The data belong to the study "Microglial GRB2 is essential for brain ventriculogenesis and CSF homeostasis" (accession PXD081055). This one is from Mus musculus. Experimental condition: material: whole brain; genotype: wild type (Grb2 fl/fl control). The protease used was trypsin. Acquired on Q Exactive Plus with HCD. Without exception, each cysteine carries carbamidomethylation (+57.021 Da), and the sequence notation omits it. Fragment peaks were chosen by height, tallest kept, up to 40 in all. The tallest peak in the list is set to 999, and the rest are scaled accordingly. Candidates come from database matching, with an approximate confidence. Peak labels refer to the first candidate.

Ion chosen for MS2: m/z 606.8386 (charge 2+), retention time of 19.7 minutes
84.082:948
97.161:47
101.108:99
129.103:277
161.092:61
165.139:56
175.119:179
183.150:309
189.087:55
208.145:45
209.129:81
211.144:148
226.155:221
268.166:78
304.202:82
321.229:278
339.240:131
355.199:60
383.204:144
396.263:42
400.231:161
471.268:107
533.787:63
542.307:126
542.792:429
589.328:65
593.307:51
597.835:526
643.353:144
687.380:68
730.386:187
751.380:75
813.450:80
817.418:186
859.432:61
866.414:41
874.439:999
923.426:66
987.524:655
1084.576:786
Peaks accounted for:
mz,ion
84.08,immonium K-NH3
101.11,a1
161.09,int(ST-CO)
175.12,y1
183.15,int(PL-CO)
189.09,int(ST)
208.15,b2-H2O
209.13,b2-NH3
211.14,int(PL)
226.16,b2
268.17,int(PLG)
321.23,b3-H2O
339.24,b3
355.20,int(PLGS)
383.20,y3-NH3
396.26,b4
400.23,y3
471.27,y4
533.79,y11-H2O 2+
542.31,y5
542.79,y11 2+
597.84,parent-H2O 2+
643.35,y6
730.39,y7
813.45,b9
817.42,y8
874.44,y9
987.52,y10
1084.58,y11
What it could be: {"KPLGSSTAAPQR": "high"}
Precursor mass error: +0.3 ppm | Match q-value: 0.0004 | Neutral mass: 1211.663 Da | Stretches of unproven order: P10-Q11